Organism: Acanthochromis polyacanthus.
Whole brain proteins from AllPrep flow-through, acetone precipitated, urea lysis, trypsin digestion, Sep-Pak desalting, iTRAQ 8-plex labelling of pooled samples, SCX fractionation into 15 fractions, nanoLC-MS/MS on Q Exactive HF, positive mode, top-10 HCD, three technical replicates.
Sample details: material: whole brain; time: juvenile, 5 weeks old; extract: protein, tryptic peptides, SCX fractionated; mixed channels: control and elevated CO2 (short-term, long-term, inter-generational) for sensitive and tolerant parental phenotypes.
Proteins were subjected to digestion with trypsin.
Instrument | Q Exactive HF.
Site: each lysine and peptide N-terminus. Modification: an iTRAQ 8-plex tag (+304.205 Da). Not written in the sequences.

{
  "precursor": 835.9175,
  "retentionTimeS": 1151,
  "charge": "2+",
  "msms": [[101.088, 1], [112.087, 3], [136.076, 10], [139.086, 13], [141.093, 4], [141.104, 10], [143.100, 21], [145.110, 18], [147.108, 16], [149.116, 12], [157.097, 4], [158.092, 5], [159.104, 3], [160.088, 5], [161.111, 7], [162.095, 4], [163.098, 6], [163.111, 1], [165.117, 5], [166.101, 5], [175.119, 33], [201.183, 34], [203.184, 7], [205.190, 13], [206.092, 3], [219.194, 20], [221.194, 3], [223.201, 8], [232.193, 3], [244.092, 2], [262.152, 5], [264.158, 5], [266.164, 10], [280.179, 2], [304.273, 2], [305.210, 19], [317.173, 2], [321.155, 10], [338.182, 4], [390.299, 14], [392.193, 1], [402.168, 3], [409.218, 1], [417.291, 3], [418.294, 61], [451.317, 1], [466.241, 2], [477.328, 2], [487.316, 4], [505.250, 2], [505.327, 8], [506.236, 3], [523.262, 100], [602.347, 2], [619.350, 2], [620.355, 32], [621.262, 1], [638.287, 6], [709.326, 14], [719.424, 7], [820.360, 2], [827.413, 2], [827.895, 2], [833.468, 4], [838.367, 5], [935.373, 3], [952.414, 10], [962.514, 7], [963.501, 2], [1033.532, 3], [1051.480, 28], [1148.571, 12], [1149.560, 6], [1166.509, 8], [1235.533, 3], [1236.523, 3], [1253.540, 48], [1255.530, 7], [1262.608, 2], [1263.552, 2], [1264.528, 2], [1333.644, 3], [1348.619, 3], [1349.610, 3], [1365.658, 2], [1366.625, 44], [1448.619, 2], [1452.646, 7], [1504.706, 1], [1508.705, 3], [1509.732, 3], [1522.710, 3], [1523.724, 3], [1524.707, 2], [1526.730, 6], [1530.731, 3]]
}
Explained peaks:
175.119: y1
338.182: y2
409.218: y3
466.241: y4
523.262: y5
638.287: y6
709.326: y7
838.367: y8
952.414: y9
1051.480: y10
1166.509: y11
1253.540: y12
418.294: b1
505.327: b2
620.355: b3
719.424: b4
833.468: b5
962.514: b6
1148.571: b8
1262.608: b10
1333.644: b11
158.092: y1-NH3
321.155: y2-NH3
392.193: y3-NH3
506.236: y5-NH3
621.262: y6-NH3
820.360: y8-H2O
935.373: y9-NH3
1235.533: y12-H2O
1236.523: y12-NH3
487.316: b2-H2O
602.347: b3-H2O
390.299: a1
477.328: a2
827.413: p-NH3^2+
244.092: int. NE
112.087: imm. R-NH3
136.076: imm. Y
305.210: intact tag
Proposed peptides:
* ISDVNEADGGAYR [99%]
PTMs: only the fixed ones; Formula: C63[13C]7H111N20[15N]O26; Calculated mass: 1669.8214 Da; Mass error: -0.6 ppm; Bonds covered: 12 of 12; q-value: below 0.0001